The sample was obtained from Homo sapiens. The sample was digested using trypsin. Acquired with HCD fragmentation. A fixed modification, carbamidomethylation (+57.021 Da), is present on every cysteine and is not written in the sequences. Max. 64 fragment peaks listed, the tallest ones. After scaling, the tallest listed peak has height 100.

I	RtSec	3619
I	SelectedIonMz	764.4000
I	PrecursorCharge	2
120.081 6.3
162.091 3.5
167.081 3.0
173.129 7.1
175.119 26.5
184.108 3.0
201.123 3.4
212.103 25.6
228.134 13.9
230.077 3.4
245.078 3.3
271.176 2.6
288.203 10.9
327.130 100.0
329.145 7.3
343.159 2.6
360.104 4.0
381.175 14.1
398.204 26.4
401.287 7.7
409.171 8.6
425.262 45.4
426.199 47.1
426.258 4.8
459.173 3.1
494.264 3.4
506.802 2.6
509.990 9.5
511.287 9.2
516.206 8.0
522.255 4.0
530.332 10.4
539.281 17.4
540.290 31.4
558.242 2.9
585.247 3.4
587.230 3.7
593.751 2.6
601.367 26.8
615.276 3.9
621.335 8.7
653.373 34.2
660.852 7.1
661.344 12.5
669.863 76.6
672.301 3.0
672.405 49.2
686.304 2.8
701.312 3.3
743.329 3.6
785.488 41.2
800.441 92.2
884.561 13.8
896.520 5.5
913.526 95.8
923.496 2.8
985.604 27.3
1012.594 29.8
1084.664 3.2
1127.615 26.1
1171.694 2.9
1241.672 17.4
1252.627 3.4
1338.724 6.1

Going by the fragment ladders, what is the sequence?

The precursor at m/z 764.4000, charge 2+, has a neutral mass of 1526.785 Da.

From a start of water plus a proton (19.018), the y ions read from the C-terminal end:
y1 175.119: +156.101 = R
y2 288.203: +113.084 = L/I
y3 425.262: +137.059 = H
y4 540.290: +115.028 = D
y5 653.373: +113.083 = L/I
y6 800.441: +147.068 = F
y7 913.526: +113.085 = L/I
y8 1012.594: +99.068 = V
y9 1127.615: +115.021 = D
y10 1241.672: +114.057 = N
y11 1338.724: +97.052 = P
Mass difference, last y ion to MH+: 189.07 = F with the terminal +42.01

b series, reading in from the N-terminus, initial value a proton (1.007):
b 516.206: +515.199 = a stretch that the mass alone does not identify
b 615.276: +99.070 = V

The peptide matched here is [Acetyl]-FPNDVLFLDHIR; its mass is calculated as 1526.788 Da. Caveat: nothing in these steps tells L from I.

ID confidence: 0.99
Annotation:
120.081  F immonium
162.091  a1
175.119  y1
184.108  internal PN-CO
212.103  internal PN
230.077  internal ND
271.176  y2-NH3
288.203  y2
327.130  internal PND
329.145  internal NDV
425.262  y3
426.199  internal PNDV
506.802  y8^2
516.206  b4
539.281  internal PNDVL
540.290  y4
615.276  b5
621.335  y10^2
653.373  y5
660.852  y11-H2O^2
661.344  y11-NH3^2
669.863  y11^2
800.441  y6
913.526  y7
1012.594  y8
1127.615  y9
1241.672  y10
1338.724  y11